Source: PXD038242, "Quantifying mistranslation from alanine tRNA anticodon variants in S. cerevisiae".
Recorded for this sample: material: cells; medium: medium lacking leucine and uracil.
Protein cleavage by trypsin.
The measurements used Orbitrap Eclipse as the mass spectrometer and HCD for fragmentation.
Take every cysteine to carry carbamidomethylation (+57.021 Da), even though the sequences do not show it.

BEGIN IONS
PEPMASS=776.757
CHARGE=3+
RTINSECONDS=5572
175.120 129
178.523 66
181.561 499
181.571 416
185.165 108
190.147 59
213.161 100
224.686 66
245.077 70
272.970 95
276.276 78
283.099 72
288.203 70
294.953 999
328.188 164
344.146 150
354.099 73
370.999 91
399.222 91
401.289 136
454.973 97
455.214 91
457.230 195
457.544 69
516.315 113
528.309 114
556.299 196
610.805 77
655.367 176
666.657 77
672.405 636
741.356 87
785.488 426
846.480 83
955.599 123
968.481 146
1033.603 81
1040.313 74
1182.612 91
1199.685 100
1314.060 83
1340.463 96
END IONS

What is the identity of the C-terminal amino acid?
Arginine, symbol R.

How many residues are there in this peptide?
20 residues in total.

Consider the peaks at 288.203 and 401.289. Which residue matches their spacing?
The gap equals 113.086 and corresponds to leucine or isoleucine (L/I), which has a residue mass of 113.084.

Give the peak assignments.
175.120 y(1) +R, 288.203 y(2) +I, 401.289 y(3) +I, 516.315 y(4) +D, 672.405 y(6) +GV, 785.488 y(7) +L, 955.599 y(8) +K[Acetyl], 213.161 b(2) +VL, 328.188 b(3) +D, 457.230 b(4) +E, 556.299 b(5) +V, 655.367 b(6) +V, 185.165 a(2), 344.146 internal-DEV

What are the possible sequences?
VLDEVVVDNFDQK[Acetyl]LGVDIIR, 0.99

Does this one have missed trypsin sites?
No missed sites.

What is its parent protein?
Heat shock protein 60, mitochondrial (HSP60, P19882), residues 447 to 466.

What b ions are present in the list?
b2, b3, b4, b5 and b6.

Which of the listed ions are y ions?
y1, y2, y3, y4, y6, y7 and y8.